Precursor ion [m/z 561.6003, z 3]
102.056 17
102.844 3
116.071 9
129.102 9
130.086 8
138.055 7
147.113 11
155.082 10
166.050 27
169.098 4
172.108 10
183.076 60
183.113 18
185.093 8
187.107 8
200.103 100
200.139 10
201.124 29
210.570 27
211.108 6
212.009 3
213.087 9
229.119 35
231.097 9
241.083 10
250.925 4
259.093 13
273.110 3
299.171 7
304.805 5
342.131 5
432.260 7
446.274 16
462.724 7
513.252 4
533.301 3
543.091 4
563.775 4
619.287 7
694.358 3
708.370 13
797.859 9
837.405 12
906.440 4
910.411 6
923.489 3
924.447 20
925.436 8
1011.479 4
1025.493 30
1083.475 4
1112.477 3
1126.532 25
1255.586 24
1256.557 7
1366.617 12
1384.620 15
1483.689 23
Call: AQVEETTSEFDRE[+14.0157]K
Estimated confidence: 45%
Could also be: AQVEETTSEFDR[+14.0157]EK (30%); AQVEETTSEFD[+14.0157]REK (10%); other (15%)
These differ only in where the modification sits.
Observed mass: 1681.779 Da
Peaks accounted for for the leading candidate:
102.056 immonium E
129.102 y1-H2O
130.086 y1-NH3
147.113 y1
172.108 a2
183.076 b2-NH3
200.103 b2
201.124 int VE-CO
211.108 int VE-H2O
213.087 int ET-H2O
229.119 int VE
231.097 int ET
241.083 int EE-H2O
259.093 int EE
299.171 b3
446.274 y3
462.724 y7 2+
513.252 y8 2+
563.775 y9 2+
619.287 y10-H2O 2+
708.370 y5
797.859 y13-NH3 2+
837.405 y6
906.440 y7-H2O
924.447 y7
1025.493 y8
1126.532 y9
1255.586 y10
1366.617 y11-H2O
1384.620 y11
1483.689 y12

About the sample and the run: The sample originates from Bacillus subtilis subsp. subtilis str. 168. Peptides were produced with trypsin as the protease. For these measurements the instrument was Q Exactive.